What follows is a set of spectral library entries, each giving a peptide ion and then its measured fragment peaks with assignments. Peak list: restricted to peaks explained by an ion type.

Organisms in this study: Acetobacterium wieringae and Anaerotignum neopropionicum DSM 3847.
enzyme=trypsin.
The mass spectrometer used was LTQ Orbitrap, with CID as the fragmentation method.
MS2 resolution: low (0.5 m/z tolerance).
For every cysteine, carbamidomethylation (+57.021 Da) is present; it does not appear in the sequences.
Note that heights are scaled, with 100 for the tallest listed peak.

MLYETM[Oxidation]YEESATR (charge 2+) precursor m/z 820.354
408.11 10 b3
434.39 20 y4
509.28 13 a4
543.40 36 y9-H2O²⁺
552.30 15 y9²⁺
563.29 49 y5
689.28 94 y11-H2O²⁺
692.45 29 y6
698.34 100 y11²⁺
754.82 12 y12²⁺
785.38 21 b6
811.44 25 precursor-H2O²⁺
855.52 73 y7
1002.38 31 y8
1059.31 12 b8-H2O
1103.41 86 y9
1188.40 10 b9-H2O
1214.40 14 y10-H2O
1232.52 57 y10
1364.66 10 b11
1395.54 62 y11
Estimated confidence: 99%

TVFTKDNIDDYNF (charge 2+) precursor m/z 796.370
280.16 10 y2
673.01 31 y5
673.84 11 y5+i
696.53 76 y11²⁺
713.88 58 b12²⁺
919.54 100 b8
1015.39 11 y8
1034.42 29 b9
1143.44 18 y9
1149.39 51 b10
1226.34 18 y10-H2O
1244.53 29 y10
1312.36 89 b11
1391.47 47 y11
Estimated confidence: 99%

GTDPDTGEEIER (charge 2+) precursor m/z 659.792
256.07 5 b3-H2O
274.19 3 b3
304.29 4 y2
486.05 2 b5
514.30 19 y9-H2O²⁺
523.24 100 y9²⁺
546.19 12 y4
569.26 4 b6-H2O
571.99 11 y10-H2O²⁺
580.73 50 y10²⁺
587.21 9 b6
650.89 35 precursor-H2O²⁺
675.32 3 y5
732.52 16 y6
733.35 3 y6+i
773.25 5 b8
833.39 15 y7
834.53 3 y7+i
902.42 4 b9
948.52 10 y8
949.55 2 y8+i
1015.42 3 b10
1045.52 47 y9
1046.63 5 y9+i
1144.62 4 b11
1160.50 6 y10
Estimated confidence: 99%

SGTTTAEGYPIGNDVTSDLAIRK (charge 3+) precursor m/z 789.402
329.14 2 b4-H2O
501.22 7 b6-H2O
502.27 2 b6-H2O+i
519.24 3 b6
600.47 2 y5
630.26 11 b7-H2O
631.20 2 b7-H2O+i
645.05 4 y12²⁺
648.35 5 b7
687.33 5 b8-H2O
705.24 2 b8
735.63 22 y21-H2O³⁺
750.19 67 y14²⁺
831.49 25 y15²⁺
850.28 10 b9-H2O
851.23 6 b9-H2O+i
859.87 63 y16²⁺
915.83 8 y17-H2O²⁺ or y17-NH3²⁺
924.69 100 y17²⁺
960.21 80 y18²⁺
1010.45 24 y19²⁺
1060.91 8 y20²⁺
Estimated confidence: 99%

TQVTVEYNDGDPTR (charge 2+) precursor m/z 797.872
230.16 3 b2
311.29 2 b3-H2O
329.06 7 b3
373.25 33 y3
412.25 6 b4-H2O
430.18 4 b4
488.43 5 y4
511.26 15 b5-H2O
529.23 9 b5
545.36 12 y5
640.24 9 b6-H2O
658.29 8 b6
660.59 11 y6
683.36 5 y12²⁺
747.56 2 y13²⁺
756.32 2 y7-H2O
774.40 25 y7
775.52 3 y7+i
789.03 12 precursor-H2O²⁺
803.43 2 b7-H2O
821.43 5 b7
935.25 3 b8
937.59 35 y8
1048.34 9 y9-H2O
1050.51 4 b9
1066.44 100 y9
1165.37 26 y10
1222.28 37 b11
1248.59 2 y11-H2O
1266.58 50 y11
1347.63 2 y12-H2O
1365.49 37 y12
1420.56 7 b13
Estimated confidence: 99%